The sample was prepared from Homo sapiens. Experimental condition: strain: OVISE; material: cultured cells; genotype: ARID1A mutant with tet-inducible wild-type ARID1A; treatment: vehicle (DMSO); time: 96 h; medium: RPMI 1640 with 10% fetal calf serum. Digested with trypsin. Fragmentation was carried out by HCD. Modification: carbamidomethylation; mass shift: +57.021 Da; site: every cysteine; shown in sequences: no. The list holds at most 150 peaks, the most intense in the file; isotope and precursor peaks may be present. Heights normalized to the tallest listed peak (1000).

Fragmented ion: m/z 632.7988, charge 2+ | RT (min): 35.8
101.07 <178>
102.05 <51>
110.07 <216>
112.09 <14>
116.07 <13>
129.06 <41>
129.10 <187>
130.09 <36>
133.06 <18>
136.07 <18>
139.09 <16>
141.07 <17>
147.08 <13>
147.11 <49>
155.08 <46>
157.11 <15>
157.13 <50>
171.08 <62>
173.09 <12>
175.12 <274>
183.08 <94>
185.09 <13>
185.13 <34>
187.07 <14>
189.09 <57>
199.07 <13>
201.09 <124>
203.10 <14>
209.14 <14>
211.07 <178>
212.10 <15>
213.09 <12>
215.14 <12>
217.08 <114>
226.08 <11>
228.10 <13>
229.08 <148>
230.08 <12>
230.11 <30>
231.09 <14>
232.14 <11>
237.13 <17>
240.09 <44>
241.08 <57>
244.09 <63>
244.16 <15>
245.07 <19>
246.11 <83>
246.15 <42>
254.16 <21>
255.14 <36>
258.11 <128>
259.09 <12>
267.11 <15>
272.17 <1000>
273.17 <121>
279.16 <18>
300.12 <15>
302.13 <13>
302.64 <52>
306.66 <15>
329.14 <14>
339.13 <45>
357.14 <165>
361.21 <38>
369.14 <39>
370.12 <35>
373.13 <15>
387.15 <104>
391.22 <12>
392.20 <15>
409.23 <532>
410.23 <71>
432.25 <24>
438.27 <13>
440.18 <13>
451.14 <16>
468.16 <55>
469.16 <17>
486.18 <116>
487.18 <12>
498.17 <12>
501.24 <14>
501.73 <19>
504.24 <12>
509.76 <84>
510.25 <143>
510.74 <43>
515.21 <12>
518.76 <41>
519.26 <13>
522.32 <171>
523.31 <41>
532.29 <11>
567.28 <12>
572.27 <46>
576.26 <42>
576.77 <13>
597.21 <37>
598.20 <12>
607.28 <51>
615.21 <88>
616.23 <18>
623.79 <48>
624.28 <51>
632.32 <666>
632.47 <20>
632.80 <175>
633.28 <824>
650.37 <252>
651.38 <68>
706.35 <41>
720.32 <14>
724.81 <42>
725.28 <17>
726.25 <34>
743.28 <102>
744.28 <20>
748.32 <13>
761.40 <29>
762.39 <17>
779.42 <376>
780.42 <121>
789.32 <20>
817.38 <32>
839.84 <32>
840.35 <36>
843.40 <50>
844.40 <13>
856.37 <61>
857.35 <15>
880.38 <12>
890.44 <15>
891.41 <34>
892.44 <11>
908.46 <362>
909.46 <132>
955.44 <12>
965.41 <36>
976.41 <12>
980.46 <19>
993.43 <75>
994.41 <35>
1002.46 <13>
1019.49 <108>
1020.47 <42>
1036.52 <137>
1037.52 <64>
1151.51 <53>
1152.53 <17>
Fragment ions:
101.07: imm. Q
102.05: imm. E
110.07: imm. H
112.09: imm. R-NH3
157.11: y1-H2O
175.12: y1
201.09: a2
211.07: b2-H2O
229.08: b2
230.08: b2 M+1
230.11: int QE-CO
244.09: int DQ
254.16: y2-H2O
255.14: y2-NH3
258.11: int QE
272.17: y2
273.17: y2 M+1
339.13: b3-H2O
357.14: b3
373.13: int DQE
387.15: int QEE
392.20: y3-NH3
409.23: y3
410.23: y3 M+1
469.16: b4-NH3
486.18: b4
509.76: y8-H2O²⁺
510.25: y8-NH3²⁺
515.21: int QEEQ
522.32: y4
598.20: b5-NH3
624.28: prec-NH3²⁺
632.80: prec²⁺
650.37: y5
651.38: y5 M+1
725.28: b6-H2O
726.25: b6-NH3
743.28: b6
761.40: y6-H2O
762.39: y6-NH3
779.42: y6
780.42: y6 M+1
856.37: b7
908.46: y7
909.46: y7 M+1
976.41: b8-NH3
993.43: b8
1019.49: y8-NH3
1036.52: y8
1037.52: y8 M+1
Best hit: (ac)-ADQEEQIHPR
Estimated probability: 99%
Other contenders: -
Chemical formula: C52H81N17O20
Precursor error: -1.1 ppm
Explained intensity: 59%
Backbone bonds with an ion: 8 of 9
From protein: LIM domain and actin-binding protein 1 (LIMA1, Q9UHB6)
Precursor neutral mass: 1263.583 Da
Residues whose order the peaks leave open: A1-D2